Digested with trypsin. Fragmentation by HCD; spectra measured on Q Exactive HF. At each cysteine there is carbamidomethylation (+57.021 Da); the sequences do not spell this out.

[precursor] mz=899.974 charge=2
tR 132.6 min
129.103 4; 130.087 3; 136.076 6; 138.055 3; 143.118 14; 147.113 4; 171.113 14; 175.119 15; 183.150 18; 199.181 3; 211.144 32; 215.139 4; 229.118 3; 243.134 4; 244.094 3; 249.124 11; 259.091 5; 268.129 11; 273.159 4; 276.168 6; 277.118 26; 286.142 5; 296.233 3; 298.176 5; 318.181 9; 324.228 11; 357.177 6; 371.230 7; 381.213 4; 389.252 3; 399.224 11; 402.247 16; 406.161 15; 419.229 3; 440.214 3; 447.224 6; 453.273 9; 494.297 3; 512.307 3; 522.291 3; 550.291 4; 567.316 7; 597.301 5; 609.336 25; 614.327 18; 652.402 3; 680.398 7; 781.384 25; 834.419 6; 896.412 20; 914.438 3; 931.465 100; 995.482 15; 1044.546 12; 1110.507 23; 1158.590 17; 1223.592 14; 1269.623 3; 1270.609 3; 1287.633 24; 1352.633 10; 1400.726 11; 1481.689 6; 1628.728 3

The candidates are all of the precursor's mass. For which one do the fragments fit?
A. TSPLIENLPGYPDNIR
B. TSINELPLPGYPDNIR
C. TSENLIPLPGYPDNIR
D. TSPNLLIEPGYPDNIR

Answer: A
How many b and y ions does each candidate match? 12 for A, 6 for B, 6 for C and 6 for D.

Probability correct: 0.99
Labelled peaks: y1 +R at 175.119, y3 +NI at 402.247, y5 +PD at 614.327, y7 +GY at 834.419, y8 +P at 931.465, y9 +L at 1044.546, y10 +N at 1158.590, y11 +E at 1287.633, y12 +I at 1400.726, b3 +TSP at 286.142, b4 +L at 399.224, b5 +I at 512.307, y5-NH3 at 597.301, y8-NH3 at 914.438, y11-H2O at 1269.623, y11-NH3 at 1270.609, b3-H2O at 268.129, b4-H2O at 381.213, b5-H2O at 494.297, a4 at 371.230, PL-CO internal at 183.150, PL internal at 211.144, IE-CO internal at 215.139, IE internal at 243.134, EN internal at 244.094, SPL internal at 298.176, PLI internal at 324.228, IEN internal at 357.177, PDNI internal at 440.214, PLIE internal at 453.273, PLIEN internal at 567.316, PLIENL internal at 680.398, immonium Y at 136.076
Likely also present: AVFEELDVDGDGYITR/2 at m/z 899.93, with b2 at 171.113, y2 at 276.168, b3 at 318.181, y3 at 389.252, b4 at 447.224, y5 at 609.336, y7 at 781.384, y8 at 896.412, y9 at 995.482, y10 at 1110.507, y11 at 1223.592, y12 at 1352.633